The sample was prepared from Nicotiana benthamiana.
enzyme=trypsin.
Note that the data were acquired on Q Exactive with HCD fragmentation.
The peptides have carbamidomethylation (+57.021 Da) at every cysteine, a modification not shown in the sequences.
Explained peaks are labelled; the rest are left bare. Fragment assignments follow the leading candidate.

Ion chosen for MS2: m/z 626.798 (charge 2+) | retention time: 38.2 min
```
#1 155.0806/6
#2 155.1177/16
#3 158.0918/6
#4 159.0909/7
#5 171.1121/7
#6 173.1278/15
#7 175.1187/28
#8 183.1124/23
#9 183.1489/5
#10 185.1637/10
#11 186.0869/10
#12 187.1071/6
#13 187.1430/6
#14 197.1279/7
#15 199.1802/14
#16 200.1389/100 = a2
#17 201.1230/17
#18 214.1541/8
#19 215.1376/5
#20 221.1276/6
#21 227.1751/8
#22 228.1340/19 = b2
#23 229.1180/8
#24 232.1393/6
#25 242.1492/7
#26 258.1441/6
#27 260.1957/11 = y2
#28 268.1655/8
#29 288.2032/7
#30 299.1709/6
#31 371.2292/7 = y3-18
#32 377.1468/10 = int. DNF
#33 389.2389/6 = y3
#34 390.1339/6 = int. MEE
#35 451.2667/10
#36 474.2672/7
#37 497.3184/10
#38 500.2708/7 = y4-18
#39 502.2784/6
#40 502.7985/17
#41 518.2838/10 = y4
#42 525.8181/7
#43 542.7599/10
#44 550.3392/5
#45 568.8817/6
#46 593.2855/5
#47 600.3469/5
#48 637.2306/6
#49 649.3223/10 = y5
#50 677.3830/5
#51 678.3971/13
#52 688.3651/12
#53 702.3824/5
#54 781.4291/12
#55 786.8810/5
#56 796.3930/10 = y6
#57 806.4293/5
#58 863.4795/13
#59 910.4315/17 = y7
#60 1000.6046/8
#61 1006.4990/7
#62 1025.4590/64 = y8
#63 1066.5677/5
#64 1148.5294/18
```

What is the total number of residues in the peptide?
10 amino acid residues.

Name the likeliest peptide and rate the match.
NIDNFMEELK
Confidence in the match: almost certain